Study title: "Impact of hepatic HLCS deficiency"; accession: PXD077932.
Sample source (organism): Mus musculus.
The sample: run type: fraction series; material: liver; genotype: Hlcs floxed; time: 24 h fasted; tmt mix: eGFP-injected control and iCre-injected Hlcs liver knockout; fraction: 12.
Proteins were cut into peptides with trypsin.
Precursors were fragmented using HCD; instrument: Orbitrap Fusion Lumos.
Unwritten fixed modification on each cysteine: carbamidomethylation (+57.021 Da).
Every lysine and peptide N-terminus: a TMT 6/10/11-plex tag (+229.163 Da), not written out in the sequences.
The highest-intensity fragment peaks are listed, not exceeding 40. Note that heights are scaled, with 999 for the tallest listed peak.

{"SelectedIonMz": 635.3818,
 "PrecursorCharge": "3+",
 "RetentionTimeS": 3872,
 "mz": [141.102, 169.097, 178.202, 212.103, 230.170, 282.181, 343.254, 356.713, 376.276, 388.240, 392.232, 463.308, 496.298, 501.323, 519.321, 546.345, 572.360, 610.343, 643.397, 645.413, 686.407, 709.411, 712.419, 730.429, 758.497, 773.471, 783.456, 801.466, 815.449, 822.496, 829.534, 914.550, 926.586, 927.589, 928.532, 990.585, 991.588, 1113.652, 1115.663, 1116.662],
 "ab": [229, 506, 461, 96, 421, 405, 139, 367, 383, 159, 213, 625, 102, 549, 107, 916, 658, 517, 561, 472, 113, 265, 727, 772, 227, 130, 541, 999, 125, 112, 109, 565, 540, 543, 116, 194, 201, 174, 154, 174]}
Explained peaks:
376.276 → y1 +K
463.308 → y2 +S
610.343 → y3 +M[Oxidation]
709.411 → y4 +V
822.496 → y5 +L
990.585 → y7 +PA
388.240 → b2 +SA
501.323 → b3 +L
572.360 → b4 +A
643.397 → b5 +A
730.429 → b6 +S
801.466 → b7 +A
914.550 → b8 +L
546.345 → y3-CH4SO
645.413 → y4-CH4SO
758.497 → y5-CH4SO
829.534 → y6-CH4SO
926.586 → y7-CH4SO
712.419 → b6-H2O
783.456 → b7-H2O
773.471 → a7
141.102 → int(PA-CO)
169.097 → int(PA)
282.181 → int(ALP)
230.170 → tag ion
927.589 → y7-CH4SO M+1
991.588 → y7 M+1
Proposed sequence: SALAASALPALVM[Oxidation]SK
Match confidence: firm
PTMs: oxidation on M13 | Formula: C79[13C]8H152N18[15N]2O24S | Monoisotopic mass: 1903.1218 Da | Precursor mass error: +0.9 ppm | Share of listed intensity explained: 84% | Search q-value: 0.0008 | Organism: Mus musculus | Residues whose order the peaks leave open: S1-A2, P9-A10